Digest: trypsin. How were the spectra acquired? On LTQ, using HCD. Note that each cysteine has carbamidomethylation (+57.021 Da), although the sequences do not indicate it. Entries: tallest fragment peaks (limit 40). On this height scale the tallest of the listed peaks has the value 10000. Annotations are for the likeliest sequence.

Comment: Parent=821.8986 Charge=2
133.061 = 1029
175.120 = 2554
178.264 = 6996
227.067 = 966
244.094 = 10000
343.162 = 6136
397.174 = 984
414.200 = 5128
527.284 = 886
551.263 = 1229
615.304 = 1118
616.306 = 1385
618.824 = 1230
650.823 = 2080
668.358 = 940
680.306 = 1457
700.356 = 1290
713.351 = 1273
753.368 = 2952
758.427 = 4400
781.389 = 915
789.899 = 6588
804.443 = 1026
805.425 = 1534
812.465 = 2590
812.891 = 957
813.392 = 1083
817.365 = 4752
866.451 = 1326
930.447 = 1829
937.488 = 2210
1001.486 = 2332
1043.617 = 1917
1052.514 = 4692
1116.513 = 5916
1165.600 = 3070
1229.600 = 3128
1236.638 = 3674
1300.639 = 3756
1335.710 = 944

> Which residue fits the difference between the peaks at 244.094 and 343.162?
gap=99.068; residue=valine (V); residue mass=99.068

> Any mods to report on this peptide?
Yes, the following: oxidation on M13.

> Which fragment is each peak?
175.120 (y1); 551.263 (y4); 680.306 (y5); 817.365 (y6); 930.447 (y7); 1001.486 (y8); 1116.513 (y9); 1229.600 (y10); 615.304 (y10^2); 1300.639 (y11); 650.823 (y11^2); 700.356 (y12^2); 244.094 (b2); 343.162 (b3); 414.200 (b4); 527.284 (b5); 713.351 (b7); 616.306 (y5-CH4SO); 753.368 (y6-CH4SO); 866.451 (y7-CH4SO); 937.488 (y8-CH4SO); 1052.514 (y9-CH4SO); 1165.600 (y10-CH4SO); 1236.638 (y11-CH4SO); 618.824 (y11-CH4SO^2); 1335.710 (y12-CH4SO); 668.358 (y12-CH4SO^2); 227.067 (b2-NH3); 397.174 (b4-NH3); 789.899 (p-CH4SO^2); 812.891 (p-H2O^2); 813.392 (p-NH3^2)

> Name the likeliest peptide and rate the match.
DQVAIDALHETQM[Oxidation]R, confident, 99%

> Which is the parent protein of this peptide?
histidine kinase (RHE_CH02539, Q2K772), residues 142 to 155.

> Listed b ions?
b2, b3, b4, b5 and b7.

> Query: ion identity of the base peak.
The ion observed at m/z 244.094 is b2. It represents the first 2 residues (DQ), charge 1+.